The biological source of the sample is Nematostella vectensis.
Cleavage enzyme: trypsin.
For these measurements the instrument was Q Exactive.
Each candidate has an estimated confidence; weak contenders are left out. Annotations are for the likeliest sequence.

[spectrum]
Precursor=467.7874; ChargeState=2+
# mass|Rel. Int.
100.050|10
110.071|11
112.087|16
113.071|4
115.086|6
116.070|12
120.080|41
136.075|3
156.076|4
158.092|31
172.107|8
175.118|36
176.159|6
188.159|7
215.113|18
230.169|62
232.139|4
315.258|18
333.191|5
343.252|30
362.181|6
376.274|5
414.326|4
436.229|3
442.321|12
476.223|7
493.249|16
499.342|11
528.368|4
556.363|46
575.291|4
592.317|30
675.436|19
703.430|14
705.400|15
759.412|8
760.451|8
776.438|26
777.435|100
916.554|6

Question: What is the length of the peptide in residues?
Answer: 7 residues in total.

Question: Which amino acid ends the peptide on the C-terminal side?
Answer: It is arginine (R).

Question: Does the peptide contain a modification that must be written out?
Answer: Yes, specifically a TMT 6/10/11-plex tag on the N-terminus.

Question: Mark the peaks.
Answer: imm R-NH3 112.087, imm F 120.080, y1-NH3 158.092, y1 175.118, y2-NH3 215.113, intact tag 230.169, y2 232.139, a1 315.258, b1 343.252, y3-NH3 362.181, a2 414.326, y4 436.229, b2 442.321, y5-NH3 476.223, y5 493.249, b3 499.342, a4 528.368, b4 556.363, y6-NH3 575.291, y6 592.317, a5 675.436, b5 703.430, b6 760.451

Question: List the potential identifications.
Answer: [+229.1629]-LVGGFGR - confident

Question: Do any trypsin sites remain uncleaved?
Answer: No site was missed.